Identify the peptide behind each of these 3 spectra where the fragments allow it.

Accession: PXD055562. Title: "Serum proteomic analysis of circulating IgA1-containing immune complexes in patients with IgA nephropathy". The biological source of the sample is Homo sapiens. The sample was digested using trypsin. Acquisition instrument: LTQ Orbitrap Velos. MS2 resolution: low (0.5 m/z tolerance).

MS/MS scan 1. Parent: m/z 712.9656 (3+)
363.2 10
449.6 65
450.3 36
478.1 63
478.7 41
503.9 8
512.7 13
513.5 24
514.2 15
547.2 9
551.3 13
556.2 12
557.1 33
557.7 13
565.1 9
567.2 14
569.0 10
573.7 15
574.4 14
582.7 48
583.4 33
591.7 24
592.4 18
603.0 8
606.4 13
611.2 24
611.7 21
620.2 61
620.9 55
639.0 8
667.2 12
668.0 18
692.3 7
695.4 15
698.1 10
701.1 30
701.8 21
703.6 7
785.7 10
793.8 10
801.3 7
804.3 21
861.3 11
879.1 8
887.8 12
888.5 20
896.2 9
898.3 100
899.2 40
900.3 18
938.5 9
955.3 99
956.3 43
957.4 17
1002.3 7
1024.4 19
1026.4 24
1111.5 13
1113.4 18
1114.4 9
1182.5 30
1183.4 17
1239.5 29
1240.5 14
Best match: KEDSCQLGYSAGPCM(+15.99)GMTSR (prob. 70%) / KEDSCQLGYSAGPCMGM(+15.99)TSR (prob. 30%)
Too few site-determining ions to place the modification firmly.
Organism: Homo sapiens
Ions assigned for the first candidate:
363.2,y(3)
449.6,y(8)++
478.1,y(9)++
512.7,b(9)++
513.5,y(10)++
547.2,b(10)-H2O++
551.3,y(5)
556.2,b(10)++
557.1,y(11)++
582.7,b(11)-H2O++
591.7,b(11)++
611.2,b(12)-H2O++
620.2,b(12)++
639.0,y(12)++
667.2,y(13)++
698.1,y(6)
793.8,b(15)++
801.3,y(7)
804.3,b(7)
861.3,b(8)
879.1,b(17)-H2O++
887.8,b(17)++
898.3,y(8)
899.2,y(8) M+1
938.5,b(18)++
955.3,y(9)
956.3,y(9) M+1
1024.4,b(9)
1026.4,y(10)
1111.5,b(10)
1113.4,y(11)
1114.4,y(11) M+1
1182.5,b(11)
1183.4,b(11) M+1
1239.5,b(12)
1240.5,b(12) M+1

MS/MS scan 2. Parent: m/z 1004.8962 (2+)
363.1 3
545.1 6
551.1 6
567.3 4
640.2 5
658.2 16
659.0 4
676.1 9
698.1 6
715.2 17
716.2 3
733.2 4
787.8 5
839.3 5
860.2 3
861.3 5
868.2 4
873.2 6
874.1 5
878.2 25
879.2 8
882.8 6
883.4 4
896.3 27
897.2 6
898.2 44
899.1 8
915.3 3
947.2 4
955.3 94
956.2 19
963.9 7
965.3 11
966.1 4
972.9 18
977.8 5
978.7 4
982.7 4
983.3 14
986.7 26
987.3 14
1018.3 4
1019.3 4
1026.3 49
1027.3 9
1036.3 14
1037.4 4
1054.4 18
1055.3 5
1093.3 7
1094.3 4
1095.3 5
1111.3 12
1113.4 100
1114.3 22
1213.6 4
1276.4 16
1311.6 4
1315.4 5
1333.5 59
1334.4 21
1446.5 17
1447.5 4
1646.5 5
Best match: EDSCQLGYSAGPCM(+15.99)GMTSR (prob. 60%) / EDSCQLGYSAGPCMGM(+15.99)TSR (prob. 35%)
Too few site-determining ions to place the modification firmly.
Organism: Homo sapiens
Ions assigned for the first candidate:
363.1,y(3)
545.1,b(5)-H2O
551.1,y(5)
658.2,b(6)-H2O
659.0,b(6)-H2O M+1
676.1,b(6)
698.1,y(6)
715.2,b(7)-H2O
733.2,b(7)
787.8,y(15)++
839.3,y(16)++
868.2,a(8)
878.2,b(8)-H2O
882.8,y(17)++
896.3,b(8)
897.2,b(8) M+1
898.2,y(8)
899.1,y(8) M+1
955.3,y(9)
956.2,y(9) M+1
965.3,b(9)-H2O
966.1,b(9)-H2O M+1
983.3,b(9)
1026.3,y(10)
1027.3,y(10) M+1
1036.3,b(10)-H2O
1054.4,b(10)
1055.3,b(10) M+1
1093.3,b(11)-H2O
1095.3,y(11)-H2O
1111.3,b(11)
1113.4,y(11)
1114.3,y(11) M+1
1276.4,y(12)
1315.4,y(13)-H2O
1333.5,y(13)
1334.4,y(13) M+1
1446.5,y(14)
1447.5,y(14) M+1
1646.5,b(16)

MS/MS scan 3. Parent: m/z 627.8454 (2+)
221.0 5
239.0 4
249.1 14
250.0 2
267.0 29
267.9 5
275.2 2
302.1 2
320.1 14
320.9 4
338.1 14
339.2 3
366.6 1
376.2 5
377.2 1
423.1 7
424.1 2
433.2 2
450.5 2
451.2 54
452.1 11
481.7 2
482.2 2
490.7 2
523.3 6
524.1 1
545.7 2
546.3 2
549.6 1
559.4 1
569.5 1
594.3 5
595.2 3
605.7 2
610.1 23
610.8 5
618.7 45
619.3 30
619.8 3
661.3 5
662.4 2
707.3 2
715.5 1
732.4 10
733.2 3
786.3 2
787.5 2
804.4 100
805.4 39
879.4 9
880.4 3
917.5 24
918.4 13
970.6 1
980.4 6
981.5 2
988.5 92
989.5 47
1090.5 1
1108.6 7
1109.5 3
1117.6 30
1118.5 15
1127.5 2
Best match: no peptide assigned